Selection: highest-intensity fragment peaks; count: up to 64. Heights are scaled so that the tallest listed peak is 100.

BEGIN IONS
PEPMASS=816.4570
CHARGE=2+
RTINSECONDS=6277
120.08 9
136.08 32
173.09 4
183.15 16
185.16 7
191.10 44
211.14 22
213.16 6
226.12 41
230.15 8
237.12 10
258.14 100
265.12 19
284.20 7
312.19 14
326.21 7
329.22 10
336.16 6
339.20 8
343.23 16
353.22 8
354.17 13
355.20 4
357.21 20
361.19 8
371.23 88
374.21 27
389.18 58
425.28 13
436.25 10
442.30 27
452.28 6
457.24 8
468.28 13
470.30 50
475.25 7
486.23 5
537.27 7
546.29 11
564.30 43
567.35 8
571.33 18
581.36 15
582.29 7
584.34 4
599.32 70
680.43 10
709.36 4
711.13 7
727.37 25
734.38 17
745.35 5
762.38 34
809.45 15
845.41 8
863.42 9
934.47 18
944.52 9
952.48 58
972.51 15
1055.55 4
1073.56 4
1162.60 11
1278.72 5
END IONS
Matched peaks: {"258.14": "b3", "371.23": "b4", "599.32": "internal-PIPQY", "389.18": "internal-PQY", "952.48": "y8", "470.30": "b5", "191.10": "y2", "564.30": "y5", "226.12": "internal-PQ", "762.38": "internal-PQYPLY", "136.08": "immonium Y", "374.21": "internal-YPL", "442.30": "a5", "727.37": "y6", "211.14": "internal-PI", "265.12": "internal-YT", "934.47": "y8-H2O", "183.15": "internal-PI-CO", "343.23": "a4", "354.17": "y3", "546.29": "y5-H2O", "237.12": "internal-YT-CO", "680.43": "b7", "436.25": "internal-PIPQ", "230.15": "a3", "339.20": "internal-IPQ", "353.22": "b4-H2O", "567.35": "b6", "475.25": "internal-PLYT", "284.20": "internal-GIL", "185.16": "internal-LV-CO", "537.27": "internal-YPLY", "452.28": "b5-H2O", "213.16": "internal-LV", "336.16": "y3-H2O", "486.23": "internal-PQYP", "173.09": "y2-H2O", "709.36": "y6-H2O"}
Top hit: SGILVPIPQYPLYTA
Confidence: 0.99
Alternative assignments: -
Chemical formula: C79H122N16O21 | Calculated mass: 1630.8970 Da | Bond coverage: 9 of 14 | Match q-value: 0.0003 | Source protein: Glutamate pyruvate transaminase (SMACR_06144, A0A8S8ZJI5) | Position in protein: 170-184 | Organism: Sordaria macrospora | Residues whose order the peaks leave open: S1-I3, P8-Q9, P11-L12, T14-A15

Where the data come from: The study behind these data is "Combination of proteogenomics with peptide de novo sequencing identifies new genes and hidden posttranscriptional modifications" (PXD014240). Organism: Sordaria macrospora. Conditions of this sample: strain: R19027 (wild type); genotype: wild type; genome: PRJNA391581; material: mycelium; time: 7 days; medium: BMM liquid medium; method: trypsin digestion, pH 8. Proteins were subjected to digestion with trypsin.